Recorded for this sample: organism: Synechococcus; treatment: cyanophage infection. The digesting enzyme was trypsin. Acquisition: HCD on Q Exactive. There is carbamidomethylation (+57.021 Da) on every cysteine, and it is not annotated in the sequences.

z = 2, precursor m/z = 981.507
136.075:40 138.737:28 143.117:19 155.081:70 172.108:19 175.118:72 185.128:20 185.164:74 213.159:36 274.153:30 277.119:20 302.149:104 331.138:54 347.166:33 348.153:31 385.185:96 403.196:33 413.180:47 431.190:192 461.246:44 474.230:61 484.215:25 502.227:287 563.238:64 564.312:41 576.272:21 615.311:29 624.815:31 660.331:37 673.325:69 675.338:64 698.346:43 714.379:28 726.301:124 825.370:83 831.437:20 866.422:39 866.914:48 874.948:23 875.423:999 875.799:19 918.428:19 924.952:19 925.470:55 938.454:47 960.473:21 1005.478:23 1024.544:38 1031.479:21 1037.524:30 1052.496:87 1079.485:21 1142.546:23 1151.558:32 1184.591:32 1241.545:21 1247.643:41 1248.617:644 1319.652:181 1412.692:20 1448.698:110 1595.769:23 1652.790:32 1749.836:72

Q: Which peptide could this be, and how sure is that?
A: LVPGFEAPVNLVYSEGN[+0.9840]R
Confidence: 95%

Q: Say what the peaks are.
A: {"175.118": "y1", "347.166": "y3", "563.238": "y5", "726.301": "y6", "825.370": "y7", "938.454": "y8", "1052.496": "y9", "1151.558": "y10", "1248.617": "y11", "624.815": "y11 2+", "1319.652": "y12", "660.331": "y12 2+", "1448.698": "y13", "1595.769": "y14", "1652.790": "y15", "1749.836": "y16", "875.423": "y16 2+", "924.952": "y17 2+", "213.159": "b2", "714.379": "b7", "1024.544": "b10", "866.422": "y16-H2O 2+", "866.914": "y16-NH3 2+", "185.164": "a2", "155.081": "internal-PG", "277.119": "internal-FE", "302.149": "internal-PGF", "348.153": "internal-FEA", "431.190": "internal-PGFE", "502.227": "internal-PGFEA", "136.075": "immonium Y"}

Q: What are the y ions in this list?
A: y1, y3, y5, y6, y7, y8, y9, y10, y11, y12, y13, y14, y15, y16 and y17.